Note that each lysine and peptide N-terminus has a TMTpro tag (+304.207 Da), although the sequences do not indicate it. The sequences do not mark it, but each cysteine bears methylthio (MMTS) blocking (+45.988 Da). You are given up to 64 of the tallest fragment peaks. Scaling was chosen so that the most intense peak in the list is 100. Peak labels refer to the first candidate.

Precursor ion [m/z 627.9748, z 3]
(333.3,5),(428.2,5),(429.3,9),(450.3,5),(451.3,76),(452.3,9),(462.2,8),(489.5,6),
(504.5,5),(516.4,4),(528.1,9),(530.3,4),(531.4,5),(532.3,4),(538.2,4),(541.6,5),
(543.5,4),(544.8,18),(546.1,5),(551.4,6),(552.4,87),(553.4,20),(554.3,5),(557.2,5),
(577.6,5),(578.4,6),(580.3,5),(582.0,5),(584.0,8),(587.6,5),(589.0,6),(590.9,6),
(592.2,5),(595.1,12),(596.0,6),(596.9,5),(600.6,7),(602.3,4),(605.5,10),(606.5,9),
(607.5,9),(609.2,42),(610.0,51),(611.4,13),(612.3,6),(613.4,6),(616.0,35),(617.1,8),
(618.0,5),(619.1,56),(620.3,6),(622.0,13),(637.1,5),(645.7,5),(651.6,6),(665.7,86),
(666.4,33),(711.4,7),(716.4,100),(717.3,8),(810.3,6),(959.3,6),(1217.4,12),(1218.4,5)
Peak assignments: [(451.3, "y1"), (452.3, "y1 isotope"), (462.2, "y5++"), (528.1, "y6-H2O++ or y6-NH3++"), (544.8, "b7++"), (552.4, "y2"), (553.4, "y2 isotope"), (609.2, "b8++"), (622.0, "p-H2O+++"), (665.7, "b9++ or y3"), (716.4, "b10++"), (810.3, "b5"), (959.3, "b6"), (1217.4, "b8"), (1218.4, "b8 isotope")]
Top candidate: SSSDECEEITK
How sure: 99%
Elemental formula: C64[13C]14H130N14[15N]4O30S2 | Calculated mass: 1880.8993 Da | Precursor error: +1.7 ppm | Share of listed intensity explained: 53% | Bonds covered: 6 of 10 | Protein's organism: Homo sapiens | Neutral mass: 1880.903 Da

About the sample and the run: The biological source of the sample is Homo sapiens. Experimental condition: strain: neuroblastoma cell line expressing inducible ALK-BirA*; material: cells; extract: streptavidin pull-down of biotinylated proteins. Protease: trypsin. Spectra from Orbitrap Fusion Lumos, fragmentation method CID. Fragments were measured at unit resolution, so match them within 0.5 m/z.